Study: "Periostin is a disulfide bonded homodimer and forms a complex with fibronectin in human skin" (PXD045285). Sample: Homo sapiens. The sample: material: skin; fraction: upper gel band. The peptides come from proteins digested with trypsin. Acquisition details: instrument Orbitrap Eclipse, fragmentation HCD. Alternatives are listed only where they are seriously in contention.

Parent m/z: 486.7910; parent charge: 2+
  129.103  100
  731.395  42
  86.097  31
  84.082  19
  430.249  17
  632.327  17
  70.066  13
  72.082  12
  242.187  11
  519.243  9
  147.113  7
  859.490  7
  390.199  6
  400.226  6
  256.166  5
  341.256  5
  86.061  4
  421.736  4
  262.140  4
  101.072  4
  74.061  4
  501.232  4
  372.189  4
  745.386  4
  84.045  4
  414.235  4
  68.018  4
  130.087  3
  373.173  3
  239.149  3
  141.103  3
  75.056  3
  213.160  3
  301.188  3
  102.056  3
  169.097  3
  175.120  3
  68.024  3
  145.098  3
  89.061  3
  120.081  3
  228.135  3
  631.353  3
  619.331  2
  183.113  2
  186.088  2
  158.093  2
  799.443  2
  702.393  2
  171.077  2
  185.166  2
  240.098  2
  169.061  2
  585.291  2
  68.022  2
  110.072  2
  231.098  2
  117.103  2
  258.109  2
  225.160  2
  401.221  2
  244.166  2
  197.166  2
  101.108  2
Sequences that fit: {"IKVLEQDK": "very strong"}
Mods: none
Elemental formula: C43H77N11O14
Calculated monoisotopic mass: 971.5651 Da
Mass error: +2.4 ppm
Bond coverage: 7 of 7
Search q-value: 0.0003
Source protein: Desmoplakin (DSP, P15924)
Protein positions: 1819-1826
Measured neutral mass: 971.567 Da
Stretches of unproven order: none
Fragment assignments: 129.103 y1-H2O+ | 731.395 y6+ | 86.097 immonium L/I | 84.082 immonium K-NH3 | 430.249 y7++ | 632.327 y5+ | 72.082 immonium V | 242.187 b2+ | 519.243 y4+ | 147.113 y1+ | 859.490 y7+ | 390.199 y3+ | 341.256 b3+ | 421.736 y7-NH3++ | 262.140 y2+ | 101.072 immonium Q | 501.232 y4-H2O+ | 372.189 y3-H2O+ | 84.045 immonium E-H2O | 130.087 y1-NH3+ | 373.173 y3-NH3+ | 213.160 internal VL | 102.056 immonium E | 185.166 internal VL-CO | 240.098 internal EQ-H2O | 258.109 internal EQ | 225.160 b2-NH3+ | 101.108 immonium K